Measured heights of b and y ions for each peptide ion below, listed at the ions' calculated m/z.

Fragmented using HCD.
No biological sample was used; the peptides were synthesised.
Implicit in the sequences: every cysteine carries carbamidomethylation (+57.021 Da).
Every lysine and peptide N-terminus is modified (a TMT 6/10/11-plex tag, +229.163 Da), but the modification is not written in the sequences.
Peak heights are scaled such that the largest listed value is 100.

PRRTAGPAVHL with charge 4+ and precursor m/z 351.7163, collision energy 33
132.102 [10] <y1>
213.813 [1] <b3+++>
247.496 [1] <b4+++>
268.663 [3] <y5++>
269.161 [17] <y2>
290.182 [21] <b6+++>
322.533 [26] <b7+++>
346.212 [31] <b8+++>
368.229 [2] <y3>
379.235 [6] <b9+++>
406.259 [1] <b5++>
434.769 [10] <b6++>
439.266 [4] <y4>
483.296 [21] <b7++>
518.814 [100] <b8++>
536.319 [2] <y5>
568.349 [11] <b9++>

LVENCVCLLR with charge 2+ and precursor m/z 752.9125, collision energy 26
175.119 [69] <y1>
343.254 [100] <b1>
442.323 [59] <b2>
561.318 [9] <y4>
571.365 [66] <b3>
660.386 [11] <y5>
685.408 [11] <b4>
934.460 [80] <y7>
944.507 [20] <b6>
1063.502 [72] <y8>
1104.538 [18] <b7>
1162.571 [97] <y9>
1217.622 [11] <b8>
1330.706 [47] <b9>

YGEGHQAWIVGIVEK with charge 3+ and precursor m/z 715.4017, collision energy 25
376.276 [17] <y1>
387.193 [4] <b5++>
437.284 [1] <y6++>
451.222 [31] <b6++>
486.740 [76] <b7++>
505.318 [32] <y2>
579.780 [100] <b8++>
604.387 [46] <y3>
636.319 [94] <b4>
685.856 [52] <b10++>
714.367 [55] <b11++>
717.471 [20] <y4>
770.909 [19] <b12++>
773.378 [7] <b5>
774.492 [83] <y5>
820.443 [9] <b13++>
873.561 [56] <y6>
884.965 [5] <b14++>
901.437 [3] <b6>
972.474 [5] <b7>
986.645 [17] <y7>
1158.553 [2] <b8>
1172.724 [8] <y8>
1243.761 [3] <y9>
1271.637 [2] <b9>

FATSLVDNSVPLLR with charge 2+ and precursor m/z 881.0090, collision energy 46
175.119 [100] <y1>
288.203 [13] <y2>
377.239 [87] <b1>
401.287 [3] <y3>
448.276 [53] <b2>
498.340 [55] <y4>
549.323 [40] <b3>
597.408 [13] <y5>
636.355 [75] <b4>
684.440 [10] <y6>
749.440 [54] <b5>
798.483 [59] <y7>
848.508 [19] <b6>
913.510 [6] <y8>
963.535 [34] <b7>
1012.579 [3] <y9>
1077.578 [11] <b8>
1125.663 [2] <y10>
1164.610 [5] <b9>
1212.695 [5] <y11>
1313.742 [2] <y12>
1384.779 [4] <y13>
1586.899 [1] <b13>

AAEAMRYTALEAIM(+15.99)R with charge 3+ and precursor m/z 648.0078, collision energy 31
175.119 [80] <y1>
301.207 [20] <b1>
372.244 [20] <b2>
430.237 [60] <b6++>
501.287 [60] <b3>
572.324 [60] <b4>
654.353 [40] <b10++>
703.365 [20] <b5>
718.874 [100] <b11++>
754.392 [100] <b12++>
810.935 [40] <b13++>

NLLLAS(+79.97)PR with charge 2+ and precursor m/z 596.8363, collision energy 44
175.119 [86] <y1>
272.172 [100] <y2>
344.213 [59] <b1>
457.297 [82] <b2>
570.381 [85] <b3>
683.465 [43] <b4>
754.502 [6] <b5>

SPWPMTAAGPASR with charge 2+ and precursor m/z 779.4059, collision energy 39
175.119 [22] <y1>
262.151 [3] <y2>
317.202 [93] <b1>
414.255 [3] <b2>
430.241 [8] <y4>
479.742 [3] <y10++>
487.262 [12] <y5>
558.299 [11] <y6>
600.334 [39] <b3>
621.308 [2] <y12++>
629.337 [13] <y7>
730.384 [15] <y8>
828.428 [6] <b5>
861.425 [9] <y9>
929.475 [6] <b6>
958.477 [100] <y10>
1000.512 [10] <b7>
1071.549 [6] <b8>
1128.571 [12] <b9>
1144.557 [10] <y11>
1241.609 [71] <y12>

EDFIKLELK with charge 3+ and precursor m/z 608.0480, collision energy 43
359.213 [27] <b1>
376.276 [54] <y1>
474.240 [100] <b2>
489.360 [41] <y2>
544.876 [14] <y5++>
546.329 [25] <b5++>
601.418 [8] <y6++>
602.871 [10] <b6++>
618.402 [33] <y3>
621.308 [39] <b3>
667.392 [22] <b7++>
674.952 [23] <y7++>
723.934 [6] <b8++>
731.486 [27] <y4>
732.466 [15] <y8++>
734.392 [22] <b4>
1088.744 [2] <y5>
1091.650 [1] <b5>
1333.777 [1] <b7>

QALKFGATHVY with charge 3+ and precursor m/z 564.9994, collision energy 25
182.081 [6] <y1>
281.150 [21] <y2>
418.208 [6] <y3>
450.308 [8] <b4++>
523.842 [6] <b5++>
552.352 [6] <b6++>
587.871 [25] <b7++>
638.395 [100] <b8++>
706.924 [56] <b9++>

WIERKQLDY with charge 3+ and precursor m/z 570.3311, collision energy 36
182.081 [41] <y1>
297.108 [41] <y2>
407.742 [24] <b4++>
416.250 [82] <b1>
526.309 [59] <y6++>
529.334 [100] <b2>
586.371 [53] <b5++>
590.830 [12] <y7++>
647.372 [47] <y8++>
650.401 [41] <b6++>
658.376 [71] <b3>
764.456 [6] <b8++>
814.477 [24] <b4>
895.509 [24] <y5>

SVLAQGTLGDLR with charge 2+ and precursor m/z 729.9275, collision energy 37
175.119 [19] <y1>
288.203 [100] <y2>
317.202 [19] <b1>
403.230 [1] <y3>
416.271 [21] <b2>
460.251 [1] <y4>
529.355 [22] <b3>
573.336 [1] <y5>
600.392 [17] <b4>
674.383 [1] <y6>
728.450 [10] <b5>
731.405 [5] <y7>
785.472 [6] <b6>
859.463 [4] <y8>
886.520 [7] <b7>
930.500 [8] <y9>
999.604 [2] <b8>
1043.584 [7] <y10>
1056.625 [2] <b9>
1142.653 [4] <y11>
1171.652 [15] <b10>
1284.736 [2] <b11>

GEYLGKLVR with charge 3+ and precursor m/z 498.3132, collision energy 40
175.119 [100] <y1>
274.187 [9] <y2>
287.192 [10] <b1>
372.768 [1] <y4++>
387.271 [6] <y3>
401.279 [7] <y5++>
416.234 [47] <b2>
457.821 [6] <y6++>
539.353 [18] <y7++>
553.834 [97] <b6++>
579.298 [55] <b3>
603.874 [5] <y8++>
610.376 [37] <b7++>
659.910 [24] <b8++>
692.382 [12] <b4>
749.403 [11] <b5>
801.551 [10] <y5>
914.635 [5] <y6>
1077.698 [3] <y7>
1106.661 [6] <b6>